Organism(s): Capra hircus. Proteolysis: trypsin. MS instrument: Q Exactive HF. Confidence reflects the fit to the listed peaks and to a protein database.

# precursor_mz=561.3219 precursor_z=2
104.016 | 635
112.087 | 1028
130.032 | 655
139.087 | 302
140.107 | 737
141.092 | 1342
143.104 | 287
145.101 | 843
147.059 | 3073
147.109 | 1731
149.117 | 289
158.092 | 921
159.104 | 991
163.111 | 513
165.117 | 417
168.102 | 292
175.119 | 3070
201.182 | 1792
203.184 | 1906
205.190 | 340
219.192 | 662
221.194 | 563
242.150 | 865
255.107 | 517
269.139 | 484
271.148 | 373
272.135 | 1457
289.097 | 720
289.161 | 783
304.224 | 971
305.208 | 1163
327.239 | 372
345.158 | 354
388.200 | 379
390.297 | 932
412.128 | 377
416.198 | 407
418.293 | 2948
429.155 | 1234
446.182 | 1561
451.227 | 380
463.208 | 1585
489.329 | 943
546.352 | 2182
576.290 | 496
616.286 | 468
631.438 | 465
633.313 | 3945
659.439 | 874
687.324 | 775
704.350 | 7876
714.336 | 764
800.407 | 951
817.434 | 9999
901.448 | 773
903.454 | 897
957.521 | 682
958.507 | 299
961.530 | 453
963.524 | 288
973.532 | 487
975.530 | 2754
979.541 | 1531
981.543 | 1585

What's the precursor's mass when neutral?
With 1.00728 as the proton mass, (m/z − 1.00728) × 2 = 1120.629 Da.

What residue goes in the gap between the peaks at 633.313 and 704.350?
The gap comes to 71.037. The residue that fits is alanine (A), residue mass 71.037.

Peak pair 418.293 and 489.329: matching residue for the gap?
That is a gap of 71.036, so it matches alanine (A) (residue mass 71.037).

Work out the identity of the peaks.
112.087 is imm. R-NH3, 158.092 is y1-NH3, 175.119 is y1, 242.150 is int AGL, 272.135 is y2-NH3, 289.161 is y2, 345.158 is int GLC[Propionamide], 390.297 is a1, 416.198 is int AGLC[Propionamide], 418.293 is b1, 446.182 is y3-NH3, 463.208 is y3, 489.329 is b2, 546.352 is b3, 576.290 is y4, 616.286 is y5-NH3, 633.313 is y5, 659.439 is b4, 687.324 is y6-NH3, 704.350 is y6

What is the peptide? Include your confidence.
1. [iTRAQ8plex]-IAGLC[Propionamide]NR, 90%

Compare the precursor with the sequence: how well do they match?
Calculated m/z 561.3238 implies an error of -3.3 ppm.